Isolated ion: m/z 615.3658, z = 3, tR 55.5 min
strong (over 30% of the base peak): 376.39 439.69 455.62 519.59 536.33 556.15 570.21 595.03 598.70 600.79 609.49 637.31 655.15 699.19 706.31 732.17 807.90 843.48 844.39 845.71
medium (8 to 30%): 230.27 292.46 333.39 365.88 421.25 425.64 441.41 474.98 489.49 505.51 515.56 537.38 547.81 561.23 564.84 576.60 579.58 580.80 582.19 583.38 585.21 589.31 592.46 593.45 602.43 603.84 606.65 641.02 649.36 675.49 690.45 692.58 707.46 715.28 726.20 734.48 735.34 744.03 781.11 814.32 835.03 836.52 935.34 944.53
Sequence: (+229.16)-IRPIAEQTGIC(+57.02)K(+229.16), confident
Modified residues: a TMT 6/10/11-plex tag on the N-terminus, carbamidomethylation on C11 and a TMT 6/10/11-plex tag on K12 | Formula: C75[13C]8H144N20[15N]2O22S | Monoisotopic mass: 1843.0755 Da | Bond coverage: 6 of 11 | Taxon: Homo sapiens | Measured neutral mass: 1843.076 Da | Order not shown by the fragments: I1-E6
What each peak is:
ion	m/z
y1	376.39
y2	536.33
y3	649.36
y4	706.31
b6++	455.62
b7++	519.59
b8++	570.21
b9++	598.70
b10++	655.15
b4-NH3	692.58
p-H2O+++	609.49
y2 13C	537.38
y4 13C	707.46

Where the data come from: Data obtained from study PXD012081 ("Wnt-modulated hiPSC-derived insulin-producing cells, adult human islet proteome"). Sample organism: Homo sapiens. The sample was digested using trypsin. Acquired on Orbitrap Fusion with CID. Fragment tolerance: 0.5 m/z.